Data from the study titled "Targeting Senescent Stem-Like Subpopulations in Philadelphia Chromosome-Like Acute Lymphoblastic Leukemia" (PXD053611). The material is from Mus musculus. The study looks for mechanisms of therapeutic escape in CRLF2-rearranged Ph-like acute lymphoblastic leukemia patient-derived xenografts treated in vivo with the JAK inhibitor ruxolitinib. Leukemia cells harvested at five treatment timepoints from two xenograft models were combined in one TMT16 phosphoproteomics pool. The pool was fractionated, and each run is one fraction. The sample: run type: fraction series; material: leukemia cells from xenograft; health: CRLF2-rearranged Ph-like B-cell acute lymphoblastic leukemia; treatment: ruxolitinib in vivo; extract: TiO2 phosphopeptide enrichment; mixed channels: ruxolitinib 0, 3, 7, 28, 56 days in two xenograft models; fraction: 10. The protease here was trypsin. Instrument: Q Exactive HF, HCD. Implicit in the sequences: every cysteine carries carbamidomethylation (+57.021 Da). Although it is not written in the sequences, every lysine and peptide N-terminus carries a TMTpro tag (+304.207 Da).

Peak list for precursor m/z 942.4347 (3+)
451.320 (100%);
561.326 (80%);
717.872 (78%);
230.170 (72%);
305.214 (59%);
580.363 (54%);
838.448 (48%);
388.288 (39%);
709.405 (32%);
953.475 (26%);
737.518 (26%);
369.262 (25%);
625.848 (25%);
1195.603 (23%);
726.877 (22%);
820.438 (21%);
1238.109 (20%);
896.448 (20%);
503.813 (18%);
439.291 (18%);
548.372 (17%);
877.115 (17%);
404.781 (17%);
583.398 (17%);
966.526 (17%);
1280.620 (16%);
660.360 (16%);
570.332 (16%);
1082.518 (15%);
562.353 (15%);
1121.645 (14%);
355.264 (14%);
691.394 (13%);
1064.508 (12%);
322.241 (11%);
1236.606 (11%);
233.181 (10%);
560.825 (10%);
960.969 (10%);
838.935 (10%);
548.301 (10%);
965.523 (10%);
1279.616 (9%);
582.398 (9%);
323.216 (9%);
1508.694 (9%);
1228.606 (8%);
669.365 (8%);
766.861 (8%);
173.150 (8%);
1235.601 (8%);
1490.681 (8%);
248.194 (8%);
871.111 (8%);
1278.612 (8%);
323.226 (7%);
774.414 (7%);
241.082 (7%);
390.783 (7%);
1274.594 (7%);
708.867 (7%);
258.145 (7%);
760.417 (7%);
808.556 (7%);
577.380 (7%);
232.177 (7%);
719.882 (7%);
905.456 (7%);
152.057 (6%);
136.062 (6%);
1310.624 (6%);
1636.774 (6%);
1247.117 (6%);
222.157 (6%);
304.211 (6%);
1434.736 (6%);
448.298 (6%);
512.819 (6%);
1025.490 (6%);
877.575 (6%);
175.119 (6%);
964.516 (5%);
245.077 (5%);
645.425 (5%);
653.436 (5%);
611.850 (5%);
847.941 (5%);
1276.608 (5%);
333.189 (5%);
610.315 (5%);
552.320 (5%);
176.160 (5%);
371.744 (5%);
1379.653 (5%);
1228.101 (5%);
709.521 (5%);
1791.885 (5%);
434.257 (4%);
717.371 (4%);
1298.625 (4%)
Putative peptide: KAS(ph)EDES(ph)DLEDEEEK [0.99]
Calculated mass: 2824.2762 Da; Precursor mass error: +2.1 ppm; Bonds covered: 11 of 14; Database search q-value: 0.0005; Protein: DNA replication licensing factor MCM3 (Mcm3, P25206); Position in protein: 666-680; Organism: Mus musculus; Observed mass: 2824.282 Da; Order not shown by the fragments: S3-D5, E6-S7
Ion assignments: 451.320 -> y(1) | 580.363 -> y(2) | 709.405 -> y(3) | 838.448 -> y(4) | 953.475 -> y(5) | 1082.518 -> y(6) | 1195.603 -> y(7) | 1310.624 -> y(8) | 737.518 -> b(1) | 369.262 -> b(1)++ | 808.556 -> b(2) | 404.781 -> b(2)++ | 610.315 -> b(5)++ | 562.353 -> y(2)-H2O | 691.394 -> y(3)-H2O | 820.438 -> y(4)-H2O | 1064.508 -> y(6)-H2O | 1379.653 -> y(9)-H3PO4 | 1508.694 -> y(10)-H3PO4 | 877.575 -> b(3)-H3PO4 | 439.291 -> b(3)-H3PO4++ | 503.813 -> b(4)-H3PO4++ | 1121.645 -> b(5)-H3PO4 | 561.326 -> b(5)-H3PO4++ | 625.848 -> b(6)-H3PO4++ | 766.861 -> b(8)-H3PO4++ | 709.521 -> a(1) | 245.077 -> internal ED | 305.214 -> whole tag